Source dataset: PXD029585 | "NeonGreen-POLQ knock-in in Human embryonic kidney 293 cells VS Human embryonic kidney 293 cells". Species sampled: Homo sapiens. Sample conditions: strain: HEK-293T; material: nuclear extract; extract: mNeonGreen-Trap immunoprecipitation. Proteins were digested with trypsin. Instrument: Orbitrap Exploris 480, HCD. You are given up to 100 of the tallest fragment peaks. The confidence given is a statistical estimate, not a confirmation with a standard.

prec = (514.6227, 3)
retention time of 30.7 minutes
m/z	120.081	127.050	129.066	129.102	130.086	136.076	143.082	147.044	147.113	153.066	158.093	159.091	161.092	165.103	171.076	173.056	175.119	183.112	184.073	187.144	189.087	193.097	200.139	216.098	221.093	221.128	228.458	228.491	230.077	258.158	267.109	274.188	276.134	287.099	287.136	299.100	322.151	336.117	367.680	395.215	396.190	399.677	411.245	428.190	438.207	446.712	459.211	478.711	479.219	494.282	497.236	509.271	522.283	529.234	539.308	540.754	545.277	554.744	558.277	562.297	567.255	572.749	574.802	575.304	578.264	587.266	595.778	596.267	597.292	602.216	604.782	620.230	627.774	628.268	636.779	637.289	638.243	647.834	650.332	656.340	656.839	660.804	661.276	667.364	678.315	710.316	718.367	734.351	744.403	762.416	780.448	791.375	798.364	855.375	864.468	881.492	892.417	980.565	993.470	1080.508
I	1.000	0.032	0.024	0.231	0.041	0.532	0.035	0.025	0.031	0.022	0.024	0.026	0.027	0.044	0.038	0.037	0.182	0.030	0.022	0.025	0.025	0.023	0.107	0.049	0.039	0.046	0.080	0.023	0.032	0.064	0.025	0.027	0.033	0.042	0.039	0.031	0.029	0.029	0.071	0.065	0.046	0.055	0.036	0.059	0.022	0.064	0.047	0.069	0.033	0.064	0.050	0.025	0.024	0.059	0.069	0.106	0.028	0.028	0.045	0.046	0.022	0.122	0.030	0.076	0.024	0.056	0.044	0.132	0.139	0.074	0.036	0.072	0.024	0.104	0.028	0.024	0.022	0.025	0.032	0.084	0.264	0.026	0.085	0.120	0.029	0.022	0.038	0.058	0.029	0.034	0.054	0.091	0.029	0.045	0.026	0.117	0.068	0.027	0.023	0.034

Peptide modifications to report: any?
No, none.

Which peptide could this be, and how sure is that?
KFTNAVTLQQHVR
Est. probability: 0.99

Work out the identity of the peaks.
ion	m/z
immonium F	120.081
y(1)-NH3	158.093
y(1)	175.119
b(2)-H2O	258.158
y(2)	274.188
internal TNA	287.136
y(3)	411.245
y(4)-NH3	522.283
y(4)	539.308
b(5)-NH3	545.277
b(5)	562.297
y(5)-NH3	650.332
y(5)	667.364
b(7)-H2O	744.403
b(7)	762.416
y(6)	780.448
y(7)-NH3	864.468
y(7)	881.492
y(8)	980.565
Looks chimeric with: YGDGGSTFQSTTGHCVHM(ox)R (4+, m/z 514.97): b(2) 221.093, b(3) 336.117, y(3) 459.211, b(7) 638.243, y(7) 855.375